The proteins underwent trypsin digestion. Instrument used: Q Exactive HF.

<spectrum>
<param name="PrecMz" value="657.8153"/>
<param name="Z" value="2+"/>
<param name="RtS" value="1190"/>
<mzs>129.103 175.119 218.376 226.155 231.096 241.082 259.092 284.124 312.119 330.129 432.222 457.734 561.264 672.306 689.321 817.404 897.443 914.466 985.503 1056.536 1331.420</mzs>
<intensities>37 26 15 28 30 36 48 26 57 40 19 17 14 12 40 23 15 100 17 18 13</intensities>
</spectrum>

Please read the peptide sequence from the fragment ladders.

Taking the precursor at m/z 657.8153 with its charge of 2+, we get a neutral mass of 1313.616 Da.

y ions, from the C-terminus, starting at water plus a proton (19.018):
y1 175.119: +156.101 = R
y3 432.222: +257.103 = a gap that may be A + W, or E + Q (this step gives no order)
y4 561.264: +129.042 = E
y5 689.321: +128.057 = Q
y6 817.404: +128.083 = K
y7 914.466: +97.062 = P
y8 985.503: +71.037 = A
y9 1056.536: +71.033 = A
Gap from the last y ion to MH+: 258.09 = a mass that would fit E + E

The b series goes from the N-terminus, and its starting value is a proton (1.007):
b2 259.092: +258.085 = a mass that would fit E + E
b3 330.129: +71.037 = A

Result: <258.085>AAPKQE<257.103>R, incomplete where a mass is shown.

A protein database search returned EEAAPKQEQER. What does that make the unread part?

- EE: calculated 258.085, observed 258.085
- QE: calculated 257.101, observed 257.103
Whole peptide: calculated 1313.621 Da, measured 1313.616.

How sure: 99%
Identified fragments: 175.119 y1, 226.155 internal PK, 231.096 a2, 241.082 b2-H2O, 259.092 b2, 312.119 b3-H2O, 330.129 b3, 432.222 y3, 457.734 y7^2, 561.264 y4, 689.321 y5, 817.404 y6, 897.443 y7-NH3, 914.466 y7, 985.503 y8, 1056.536 y9